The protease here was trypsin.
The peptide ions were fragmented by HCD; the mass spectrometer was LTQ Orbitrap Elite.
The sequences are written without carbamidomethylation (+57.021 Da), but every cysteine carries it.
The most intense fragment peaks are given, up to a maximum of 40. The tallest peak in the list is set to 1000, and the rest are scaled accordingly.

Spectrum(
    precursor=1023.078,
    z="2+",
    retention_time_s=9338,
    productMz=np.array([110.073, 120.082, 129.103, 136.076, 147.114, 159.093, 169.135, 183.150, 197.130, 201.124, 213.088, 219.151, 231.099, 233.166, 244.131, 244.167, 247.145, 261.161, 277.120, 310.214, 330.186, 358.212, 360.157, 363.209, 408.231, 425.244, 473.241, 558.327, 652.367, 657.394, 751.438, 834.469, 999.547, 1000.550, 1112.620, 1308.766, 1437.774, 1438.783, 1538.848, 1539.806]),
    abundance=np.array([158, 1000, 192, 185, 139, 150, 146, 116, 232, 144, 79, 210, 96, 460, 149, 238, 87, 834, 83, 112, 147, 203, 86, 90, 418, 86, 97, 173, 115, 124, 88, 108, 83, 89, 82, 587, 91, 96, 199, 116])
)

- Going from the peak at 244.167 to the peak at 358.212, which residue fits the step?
  Measured gap 114.045 versus residue mass 114.043: a match to asparagine (N).

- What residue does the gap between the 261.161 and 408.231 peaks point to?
  A difference of 147.070 is observed; it matches phenylalanine (F), residue mass 147.068.

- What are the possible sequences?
  FLFVTEPVIDNLVTVNPK - almost certain

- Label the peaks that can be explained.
  120.082 = F immonium; 129.103 = y(1)-H2O+; 147.114 = y(1)+; 169.135 = int. PV-CO; 197.130 = int. PV; 201.124 = int. VT; 213.088 = int. TE-H2O; 219.151 = int. FV-CO; 231.099 = int. TE; 233.166 = a(2)+; 244.167 = y(2)+; 247.145 = int. FV; 261.161 = b(2)+; 310.214 = int. PVI; 358.212 = y(3)+; 408.231 = b(3)+; 425.244 = int. PVID; 558.327 = y(5)+; 652.367 = int. PVIDNL; 657.394 = y(6)+; 999.547 = y(9)+; 1000.550 = y(9)+ isotope; 1112.620 = y(10)+; 1308.766 = y(12)+; 1437.774 = y(13)+; 1438.783 = y(13)+ isotope; 1538.848 = y(14)+

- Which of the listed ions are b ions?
  b2 and b3.

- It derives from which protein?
  Protein kinase domain-containing protein (CAALFM_C104780CA, A0A1D8PDD9), residues 109 to 126.

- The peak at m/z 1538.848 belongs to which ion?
  m/z 1538.848: y(14)+, the last 14 residues (TEPVIDNLVTVNPK), charge 1+.